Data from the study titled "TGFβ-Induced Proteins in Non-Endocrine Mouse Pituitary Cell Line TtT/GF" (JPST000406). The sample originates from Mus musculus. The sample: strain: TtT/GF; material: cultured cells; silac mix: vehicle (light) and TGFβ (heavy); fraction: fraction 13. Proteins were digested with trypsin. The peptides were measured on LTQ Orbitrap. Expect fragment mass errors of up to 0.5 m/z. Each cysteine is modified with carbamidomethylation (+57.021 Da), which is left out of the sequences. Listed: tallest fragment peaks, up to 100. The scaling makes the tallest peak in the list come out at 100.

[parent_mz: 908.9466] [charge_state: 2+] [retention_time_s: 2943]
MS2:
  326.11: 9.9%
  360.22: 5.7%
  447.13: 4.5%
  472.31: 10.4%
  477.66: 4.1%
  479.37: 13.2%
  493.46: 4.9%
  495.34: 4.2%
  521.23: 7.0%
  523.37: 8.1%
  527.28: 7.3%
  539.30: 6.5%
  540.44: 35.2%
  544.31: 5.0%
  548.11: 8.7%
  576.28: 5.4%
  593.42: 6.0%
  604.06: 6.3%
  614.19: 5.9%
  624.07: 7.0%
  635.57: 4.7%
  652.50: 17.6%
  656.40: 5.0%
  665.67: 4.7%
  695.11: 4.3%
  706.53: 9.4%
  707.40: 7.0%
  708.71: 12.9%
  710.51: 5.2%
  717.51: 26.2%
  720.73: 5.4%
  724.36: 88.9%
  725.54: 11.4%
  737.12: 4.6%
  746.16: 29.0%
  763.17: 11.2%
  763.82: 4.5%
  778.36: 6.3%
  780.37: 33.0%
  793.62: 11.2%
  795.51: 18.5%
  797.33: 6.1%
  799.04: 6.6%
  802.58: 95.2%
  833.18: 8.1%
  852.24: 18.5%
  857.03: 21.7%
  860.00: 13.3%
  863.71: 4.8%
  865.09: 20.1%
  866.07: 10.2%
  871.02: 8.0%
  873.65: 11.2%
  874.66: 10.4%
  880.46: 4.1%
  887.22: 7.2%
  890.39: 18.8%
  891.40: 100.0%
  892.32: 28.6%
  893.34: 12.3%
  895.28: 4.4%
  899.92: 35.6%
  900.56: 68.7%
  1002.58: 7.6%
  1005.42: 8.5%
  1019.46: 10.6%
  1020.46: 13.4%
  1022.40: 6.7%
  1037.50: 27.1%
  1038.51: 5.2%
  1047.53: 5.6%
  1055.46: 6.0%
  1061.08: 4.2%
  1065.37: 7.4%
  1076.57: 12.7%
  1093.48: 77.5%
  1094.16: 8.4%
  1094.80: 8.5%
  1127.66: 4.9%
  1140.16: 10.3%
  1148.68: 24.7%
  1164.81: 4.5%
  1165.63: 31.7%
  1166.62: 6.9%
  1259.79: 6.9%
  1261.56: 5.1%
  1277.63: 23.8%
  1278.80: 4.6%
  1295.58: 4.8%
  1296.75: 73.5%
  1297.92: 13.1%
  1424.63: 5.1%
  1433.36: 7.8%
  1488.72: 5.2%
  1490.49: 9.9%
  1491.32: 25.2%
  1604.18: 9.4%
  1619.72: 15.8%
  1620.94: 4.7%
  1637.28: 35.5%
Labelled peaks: 521.23: b5, 523.37: y4-NH3, 540.44: y4, 652.50: b6, 717.51: y13 2+, 724.36: y6, 725.54: y6 isotope, 746.16: y14 2+, 778.36: y7-NH3, 780.37: b7, 793.62: y15-H2O 2+, 795.51: y7, 802.58: y15 2+, 852.24: y16 2+ or y8, 880.46: a8, 890.39: b8-H2O, 899.92: precursor-H2O 2+, 1005.42: b10-NH3, 1019.46: y10-H2O, 1020.46: y10-NH3, 1022.40: b10, 1037.50: y10, 1038.51: y10 isotope, 1076.57: b11-NH3, 1093.48: b11, 1165.63: y11, 1166.62: y11 isotope, 1277.63: b13, 1278.80: b13 isotope, 1296.75: y12, 1297.92: y12 isotope, 1490.49: y14, 1619.72: b16-NH3
Assignment: NVLGHMQQGGAPSPFDR(+6.02), confident
Modified residues: a heavy SILAC label on R17 | Formula: C71[13C]6H119N25O24S | Monoisotopic mass: 1815.8782 Da | Explained intensity: 52% | Protein match: ATP-dependent 6-phosphofructokinase, platelet type (Pfkp, Q9WUA3) | Residues: 666-682 | Taxon: Mus musculus | Stretches of unproven order: N1-V2, Q8-G10, P12-S13, P14-R17